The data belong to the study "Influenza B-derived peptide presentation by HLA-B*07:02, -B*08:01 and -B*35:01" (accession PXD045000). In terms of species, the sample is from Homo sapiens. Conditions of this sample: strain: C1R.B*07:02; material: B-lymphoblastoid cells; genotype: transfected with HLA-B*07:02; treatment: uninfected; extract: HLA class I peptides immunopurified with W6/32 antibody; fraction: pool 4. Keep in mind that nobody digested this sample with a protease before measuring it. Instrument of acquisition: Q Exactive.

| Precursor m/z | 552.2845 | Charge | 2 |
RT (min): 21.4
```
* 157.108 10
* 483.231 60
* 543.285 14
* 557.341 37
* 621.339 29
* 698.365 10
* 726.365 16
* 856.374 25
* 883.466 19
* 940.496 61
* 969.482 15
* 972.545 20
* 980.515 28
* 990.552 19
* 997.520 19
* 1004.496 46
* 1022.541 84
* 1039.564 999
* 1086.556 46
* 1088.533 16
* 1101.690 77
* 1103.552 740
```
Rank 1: RPNDSRM[Oxidation]LV
P(correct): 0.90
Other contenders: none close
Elemental formula: C44H78N16O15S | Calculated monoisotopic mass: 1102.5553 Da | Mass error: -0.8 ppm | Share of listed intensity explained: 9% | Backbone bonds with an ion: 2 of 8 | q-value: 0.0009 | Protein match: Cell division cycle protein 23 homolog (CDC23, Q9UJX2) | Residues: 429-437 | Observed mass: 1102.554 Da | Order not shown by the fragments: R1-D4, S5-R6, M7-V9
Interpreted peaks: 483.231 b4, 543.285 precursor-H2O²⁺, 557.341 y5-CH4SO, 621.339 y5, 698.365 a6, 726.365 b6, 856.374 b7-NH3, 883.466 y8-CH4SO